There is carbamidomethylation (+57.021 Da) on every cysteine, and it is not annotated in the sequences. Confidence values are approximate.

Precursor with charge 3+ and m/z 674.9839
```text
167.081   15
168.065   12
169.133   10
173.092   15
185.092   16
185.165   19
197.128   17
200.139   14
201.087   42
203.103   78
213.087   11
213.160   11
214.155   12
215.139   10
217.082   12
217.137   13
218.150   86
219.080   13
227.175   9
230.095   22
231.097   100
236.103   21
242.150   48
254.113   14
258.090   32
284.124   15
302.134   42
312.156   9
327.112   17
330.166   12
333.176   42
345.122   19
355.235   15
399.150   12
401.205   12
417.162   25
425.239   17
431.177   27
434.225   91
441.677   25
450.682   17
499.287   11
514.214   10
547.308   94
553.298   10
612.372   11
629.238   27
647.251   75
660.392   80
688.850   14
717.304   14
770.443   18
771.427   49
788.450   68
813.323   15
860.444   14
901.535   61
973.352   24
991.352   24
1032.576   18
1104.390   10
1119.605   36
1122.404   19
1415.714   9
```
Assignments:
- 218.150: y(2)
- 333.176: y(3)
- 434.225: y(4)
- 547.308: y(5)
- 660.392: y(6)
- 788.450: y(7)
- 901.535: y(8)
- 1032.576: y(9)
- 1119.605: y(10)
- 688.850: y(12)++
- 231.097: b(2)
- 302.134: b(3)
- 431.177: b(4)
- 647.251: b(6)
- 1122.404: b(10)
- 200.139: y(2)-H2O
- 770.443: y(7)-H2O
- 771.427: y(7)-NH3
- 213.087: b(2)-H2O
- 284.124: b(3)-H2O
- 514.214: b(5)-H2O
- 629.238: b(6)-H2O
- 973.352: b(9)-H2O
- 1104.390: b(10)-H2O
- 203.103: a(2)
- 173.092: int EA-CO
- 197.128: int LT-H2O
- 201.087: int EA
- 214.155: int LQ-CO
- 215.139: int LT
- 217.082: int TD
- 219.080: int SM
- 227.175: int IL
- 230.095: int PC-CO
- 242.150: int LQ
- 258.090: int PC
- 312.156: int LTD-H2O
- 327.112: int PCS-H2O
- 330.166: int LTD
- 345.122: int PCS
- 355.235: int LQI
- 401.205: int LTDA
- 417.162: int AETD
- 717.304: int PCSMLQ
Peptide call: TEAETDPCSMLQILTDAK (99%)
Modified residues: only the fixed ones; Theoretical neutral mass: 2021.9286 Da; Precursor error: +0.6 ppm; Intensity explained: 83%; Bonds covered: 13 of 17; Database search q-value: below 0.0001; From protein: Invasion associated family protein (SPO1933, Q5LS37); Location: 93-110; Species: Ruegeria pomeroyi; Measured neutral mass: 2021.930 Da; Stretches of unproven order: T1-E2, T5-D6, P7-C8, A17-K18

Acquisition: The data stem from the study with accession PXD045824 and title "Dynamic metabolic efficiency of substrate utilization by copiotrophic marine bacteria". Species in the dataset: Alteromonas macleodii and Ruegeria pomeroyi DSS-3. The sample: strain: DSS-3; material: cells; medium: glucose + acetate. Cleaved with trypsin. Analysis was carried out on Orbitrap Fusion.